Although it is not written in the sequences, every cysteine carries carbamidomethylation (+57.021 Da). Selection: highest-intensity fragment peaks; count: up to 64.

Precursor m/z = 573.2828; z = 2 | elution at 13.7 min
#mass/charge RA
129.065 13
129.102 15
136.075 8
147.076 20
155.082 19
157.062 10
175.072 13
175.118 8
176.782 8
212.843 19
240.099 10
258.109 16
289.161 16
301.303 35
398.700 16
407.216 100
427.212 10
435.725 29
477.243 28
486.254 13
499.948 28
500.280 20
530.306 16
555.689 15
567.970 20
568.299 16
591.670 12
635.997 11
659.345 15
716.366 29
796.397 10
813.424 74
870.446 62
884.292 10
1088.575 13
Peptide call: SSTGPGEQLRN
P(correct): 0.99
Next best: none in contention
Elemental formula: C45H76N16O19
Monoisotopic mass: 1144.5473 Da
Share of listed intensity explained: 65%
Cleavages seen: 7 of 10
Source protein: Cartilage oligomeric matrix protein (COMP, P49747)
Protein positions: 642-652
Organism: Homo sapiens
Observed mass: 1144.551 Da
Termini: one end was not made by the enzyme
Fragment annotation:
y(2)	289.161
y(4)	530.306
y(5)	659.345
y(6)	716.366
y(7)	813.424
y(7)^2+	407.216
y(8)	870.446
y(8)^2+	435.725
y(9)^2+	486.254
b(2)	175.072
y(7)-NH3	796.397
y(7)-NH3^2+	398.700
y(8)-NH3^2+	427.212
y(9)-H2O^2+	477.243
b(2)-H2O	157.062
b(3)-H2O	258.109
a(2)	147.076
internal GP	155.082

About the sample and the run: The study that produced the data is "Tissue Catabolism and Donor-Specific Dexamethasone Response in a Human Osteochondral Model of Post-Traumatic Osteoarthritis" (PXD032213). organism=Homo sapiens. The sample: material: articular cartilage; clinical group: normal (Collins grade 0-1); treatment: no treatment; time: 21 days culture; medium: low-glucose phenol red-free DMEM. Digestion: trypsin. Setup: Q Exactive HF-X, HCD.